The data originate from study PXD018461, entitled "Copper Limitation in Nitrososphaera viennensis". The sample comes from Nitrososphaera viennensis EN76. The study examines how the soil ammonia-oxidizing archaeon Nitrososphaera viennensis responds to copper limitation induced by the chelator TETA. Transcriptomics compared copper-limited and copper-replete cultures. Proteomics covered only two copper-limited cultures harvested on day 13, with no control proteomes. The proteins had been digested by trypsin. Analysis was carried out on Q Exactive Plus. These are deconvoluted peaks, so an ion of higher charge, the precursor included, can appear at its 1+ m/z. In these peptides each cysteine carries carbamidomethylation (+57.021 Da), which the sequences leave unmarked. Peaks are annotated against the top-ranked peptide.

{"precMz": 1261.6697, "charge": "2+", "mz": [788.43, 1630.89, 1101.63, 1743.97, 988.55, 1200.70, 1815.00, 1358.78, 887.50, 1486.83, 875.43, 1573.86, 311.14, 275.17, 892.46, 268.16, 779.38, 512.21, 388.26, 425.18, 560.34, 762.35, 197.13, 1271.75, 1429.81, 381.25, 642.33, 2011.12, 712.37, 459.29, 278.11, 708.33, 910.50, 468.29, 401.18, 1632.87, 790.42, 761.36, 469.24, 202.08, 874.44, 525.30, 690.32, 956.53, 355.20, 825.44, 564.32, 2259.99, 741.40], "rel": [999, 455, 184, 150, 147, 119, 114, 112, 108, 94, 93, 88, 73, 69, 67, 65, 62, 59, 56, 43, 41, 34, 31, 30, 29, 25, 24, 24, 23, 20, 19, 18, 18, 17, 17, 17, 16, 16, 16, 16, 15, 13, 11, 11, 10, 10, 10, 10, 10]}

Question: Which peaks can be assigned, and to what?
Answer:
y3 +GAK: 275.17
y4 +L: 388.26
y5 +A: 459.29
y6 +T: 560.34
y8 +PM: 788.43
y9 +V: 887.50
y10 +T: 988.55
y11 +L: 1101.63
y12 +V: 1200.70
y13 +A: 1271.75
y14 +S: 1358.78
y15 +A: 1429.81
y16 +G: 1486.83
y17 +S: 1573.86
y18 +G: 1630.89
y19 +L: 1743.97
y20 +A: 1815.00
y22 +PV: 2011.12
b2 +FY: 311.14
b3 +N: 425.18
b4 +S: 512.21
b6 +PV: 708.33
b7 +A: 779.38
b8 +L: 892.46
b6-H2O: 690.32
b7-H2O: 761.36
b7-NH3: 762.35
b8-H2O: 874.44
b8-NH3: 875.43
PV internal: 197.13
NS internal: 202.08
PVA internal: 268.16
YN internal: 278.11
SPVA internal: 355.20
PVAL internal: 381.25
PMTA internal: 401.18
PVALGS internal: 525.30

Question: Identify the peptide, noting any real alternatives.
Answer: FYNSPVALGSGASAVLTVPMTALGAK
Confidence: confident